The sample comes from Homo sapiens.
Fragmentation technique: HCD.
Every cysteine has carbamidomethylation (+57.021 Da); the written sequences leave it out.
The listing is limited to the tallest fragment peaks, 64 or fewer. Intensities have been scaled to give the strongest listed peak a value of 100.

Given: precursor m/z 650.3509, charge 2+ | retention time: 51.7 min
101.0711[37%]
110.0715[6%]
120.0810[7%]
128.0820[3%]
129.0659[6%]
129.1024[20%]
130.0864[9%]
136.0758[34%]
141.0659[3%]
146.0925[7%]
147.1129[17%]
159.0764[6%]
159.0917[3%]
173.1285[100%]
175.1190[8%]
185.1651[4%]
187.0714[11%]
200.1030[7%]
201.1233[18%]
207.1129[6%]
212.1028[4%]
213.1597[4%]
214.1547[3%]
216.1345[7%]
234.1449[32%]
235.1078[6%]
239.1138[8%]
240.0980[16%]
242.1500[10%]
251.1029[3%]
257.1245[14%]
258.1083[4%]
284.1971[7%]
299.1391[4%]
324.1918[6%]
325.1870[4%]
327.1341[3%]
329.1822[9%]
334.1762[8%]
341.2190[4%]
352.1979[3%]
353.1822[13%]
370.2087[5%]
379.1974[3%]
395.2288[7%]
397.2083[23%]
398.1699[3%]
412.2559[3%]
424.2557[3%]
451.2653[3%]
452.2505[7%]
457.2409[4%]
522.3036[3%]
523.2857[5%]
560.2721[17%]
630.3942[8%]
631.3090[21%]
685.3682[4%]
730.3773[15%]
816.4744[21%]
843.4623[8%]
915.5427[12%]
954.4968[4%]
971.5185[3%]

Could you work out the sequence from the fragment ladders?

At charge 2+, a precursor m/z of 650.3509 gives a neutral mass of 1298.687 Da.

y-ion series, C-terminus onward, starting at 19.018 (water plus a proton):
y1 147.1129: +128.0951 = K
y2 234.1449: +87.0320 = S
y3 397.2083: +163.0634 = Y
y4 560.2721: +163.0638 = Y
y5 631.3090: +71.0369 = A
y6 730.3773: +99.0683 = V
y7 843.4623: +113.0850 = L/I
y8 971.5185: +128.0562 = Q
Remainder from the last y ion to MH+: 328.18 = a stretch of undetermined residues

b series, read from the N-terminus, starting from a proton (1.007):
b2 201.1233: +200.1160 = a gap that may be L/I + S, or T + V (this step gives no order)
b3 329.1822: +128.0589 = Q
b4 457.2409: +128.0587 = Q

Sequence with mass gaps: (200.1160 Da)QQLVAYYSK. Any L could be I.

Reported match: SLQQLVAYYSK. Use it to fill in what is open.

200.1160: SL, 200.116 by calculation
Peptide mass: 1298.687 Da (calculated).

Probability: 99%
Peak assignments: 147.11 y1 | 234.14 y2 | 397.21 y3 | 560.27 y4 | 631.31 y5 | 730.38 y6 | 843.46 y7 | 971.52 y8 | 201.12 b2 | 329.18 b3 | 457.24 b4 | 129.10 y1-H2O | 130.09 y1-NH3 | 216.13 y2-H2O | 379.20 y3-H2O | 954.50 y8-NH3 | 173.13 a2 | 185.17 int LV-CO | 207.11 int AY-CO | 213.16 int LV | 214.15 int LQ-CO | 235.11 int AY | 242.15 int LQ | 251.10 int YS | 257.12 int QQ | 284.20 int LVA | 299.14 int YY-CO | 327.13 int YY | 334.18 int VAY | 341.22 int QLV | 370.21 int LQQ | 398.17 int AYY | 412.26 int QLVA | 101.07 imm. Q | 136.08 imm. Y